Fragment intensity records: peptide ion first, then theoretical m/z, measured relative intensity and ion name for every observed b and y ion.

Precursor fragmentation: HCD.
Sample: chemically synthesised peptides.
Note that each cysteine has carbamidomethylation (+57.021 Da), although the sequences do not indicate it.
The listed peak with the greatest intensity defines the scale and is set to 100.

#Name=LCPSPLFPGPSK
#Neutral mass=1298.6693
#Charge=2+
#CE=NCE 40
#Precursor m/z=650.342
peak_mz             relative abundance  ion
147.1128            40                  y1
234.1448            10                  y2
274.1220            23                  b2
331.1976            17                  y3
388.2191            16                  y4
421.7422            9                   y8++
485.2718            100                 y5
555.2595            3                   b5
632.3402            27                  y6
745.4243            4                   y7
842.4771            18                  y8
929.5091            4                   y9
1026.5619           9                   y10
END

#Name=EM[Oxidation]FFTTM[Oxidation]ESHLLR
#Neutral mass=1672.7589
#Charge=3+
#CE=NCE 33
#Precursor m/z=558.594
peak_mz             relative abundance  ion
175.1190            37                  y1
269.6766            7                   y4++
277.0853            40                  b2
288.2030            32                  y2
313.1927            9                   y5++
377.7140            4                   y6++
401.2871            31                  y3
424.1537            5                   b3
451.2317            40                  y7++
501.7555            69                  y8++
538.3460            36                  y4
552.2793            100                 y9++
625.3780            50                  y5
625.8135            57                  y10++
699.3477            34                  y11++
754.4206            54                  y6
772.8654            1                   y12++
901.4560            28                  y7
1002.5037           20                  y8
1103.5514           18                  y9
1250.6198           1                   y10
END

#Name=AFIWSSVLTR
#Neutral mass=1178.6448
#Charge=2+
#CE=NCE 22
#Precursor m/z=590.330
peak_mz             relative abundance  ion
175.1190            2                   y1
219.1128            53                  b2
276.1666            7                   y2
332.1969            38                  b3
389.2507            8                   y3
424.7349            6                   y7++
481.2769            51                  y8++
488.3191            6                   y4
518.2762            13                  b4
554.8111            4                   y9++
575.3511            19                  y5
605.3082            5                   b5
662.3832            60                  y6
692.3402            1                   b6
791.4086            1                   b7
848.4625            100                 y7
904.4927            1                   b8
961.5466            28                  y8
1005.5404           1                   b9
1108.6150           1                   y9
END

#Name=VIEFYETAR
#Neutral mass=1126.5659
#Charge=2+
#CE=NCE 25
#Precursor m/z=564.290
peak_mz             relative abundance  ion
175.1190            1                   y1
213.1598            40                  b2
246.1561            2                   y2
320.1585            3                   y5++
342.2024            14                  b3
347.2037            7                   y3
393.6927            1                   y6++
458.2140            2                   y7++
476.2463            11                  y4
489.2708            3                   b4
514.7560            4                   y8++
639.3097            23                  y5
652.3341            1                   b5
781.3767            1                   b6
786.3781            37                  y6
882.4244            1                   b7
915.4207            100                 y7
1028.5048           6                   y8
END

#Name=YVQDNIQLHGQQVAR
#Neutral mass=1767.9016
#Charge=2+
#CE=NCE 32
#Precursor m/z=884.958
peak_mz             relative abundance  ion
175.1190            15                  y1
246.1561            13                  y2
263.1390            13                  b2
345.2245            6                   y3
391.1976            11                  b3
398.2146            3                   y7++
473.2831            12                  y4
506.2245            11                  b4
518.7859            3                   y9++
575.3280            4                   y10++
601.3416            7                   y5
620.2675            11                  b5
632.3495            16                  y11++
658.3631            74                  y6
689.8629            14                  y12++
733.3515            12                  b6
753.8922            23                  y13++
795.4220            100                 y7
803.4265            8                   y14++
861.4101            5                   b7
908.5061            52                  y8
974.4942            5                   b8
1036.5647           69                  y9
1111.5531           8                   b9
1149.6487           21                  y10
1168.5746           3                   b10
1263.6917           15                  y11
1378.7186           21                  y12
1424.6917           4                   b12
1506.7772           14                  y13
END